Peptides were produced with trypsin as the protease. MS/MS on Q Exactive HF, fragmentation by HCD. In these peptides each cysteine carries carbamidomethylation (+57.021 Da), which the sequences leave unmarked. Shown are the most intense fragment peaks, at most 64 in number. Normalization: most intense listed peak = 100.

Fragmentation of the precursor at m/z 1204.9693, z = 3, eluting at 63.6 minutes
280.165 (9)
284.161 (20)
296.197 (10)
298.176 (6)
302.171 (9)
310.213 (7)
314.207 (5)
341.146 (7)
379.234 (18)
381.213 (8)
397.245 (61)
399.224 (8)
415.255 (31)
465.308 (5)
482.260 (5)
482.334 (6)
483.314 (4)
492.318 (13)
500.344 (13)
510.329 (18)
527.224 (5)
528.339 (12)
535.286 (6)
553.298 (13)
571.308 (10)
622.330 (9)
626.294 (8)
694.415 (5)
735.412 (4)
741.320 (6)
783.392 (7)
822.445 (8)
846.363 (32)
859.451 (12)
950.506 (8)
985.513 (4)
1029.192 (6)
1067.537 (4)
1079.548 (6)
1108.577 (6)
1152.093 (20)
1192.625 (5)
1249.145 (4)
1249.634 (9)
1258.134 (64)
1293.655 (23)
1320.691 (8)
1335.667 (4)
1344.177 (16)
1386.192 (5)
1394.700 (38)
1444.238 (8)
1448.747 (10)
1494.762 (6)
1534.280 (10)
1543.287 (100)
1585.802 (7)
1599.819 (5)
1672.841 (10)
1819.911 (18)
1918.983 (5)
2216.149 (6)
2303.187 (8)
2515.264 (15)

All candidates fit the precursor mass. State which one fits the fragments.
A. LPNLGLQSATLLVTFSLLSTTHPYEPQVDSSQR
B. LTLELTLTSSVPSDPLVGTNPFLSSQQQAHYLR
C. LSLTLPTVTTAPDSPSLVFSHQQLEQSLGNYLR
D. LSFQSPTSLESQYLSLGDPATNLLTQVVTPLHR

The peptide is LSLTLPTVTTAPDSPSLVFSHQQLEQSLGNYLR (C). Looking at matched b and y ions, we get 0 for A, 0 for B, 28 for C and 0 for D.

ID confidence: 99%
Labelled peaks:
| m/z | ion |
|---|---|
| 622.330 | y5 |
| 735.412 | y6 |
| 822.445 | y7 |
| 950.506 | y8 |
| 1079.548 | y9 |
| 1192.625 | y10 |
| 1320.691 | y11 |
| 1448.747 | y12 |
| 1585.802 | y13 |
| 1672.841 | y14 |
| 1819.911 | y15 |
| 1918.983 | y16 |
| 2216.149 | y19 |
| 1108.577 | y19²⁺ |
| 2303.187 | y20 |
| 1152.093 | y20²⁺ |
| 2515.264 | y22 |
| 1258.134 | y22²⁺ |
| 1293.655 | y23²⁺ |
| 1344.177 | y24²⁺ |
| 1394.700 | y25²⁺ |
| 1444.238 | y26²⁺ |
| 1494.762 | y27²⁺ |
| 1543.287 | y28²⁺ |
| 1599.819 | y29²⁺ |
| 314.207 | b3 |
| 415.255 | b4 |
| 528.339 | b5 |
| 1249.634 | y22-NH3²⁺ |
| 1335.667 | y24-NH3²⁺ |
| 1386.192 | y25-NH3²⁺ |
| 1534.280 | y28-H2O²⁺ |
| 296.197 | b3-H2O |
| 397.245 | b4-H2O |
| 510.329 | b5-H2O |
| 500.344 | a5 |
| 280.165 | internal-PTV-H2O |
| 284.161 | internal-SLT-H2O |
| 298.176 | internal-PTV |
| 302.171 | internal-SLT |
| 399.224 | internal-PTVT |
| 571.308 | internal-PTVTTA |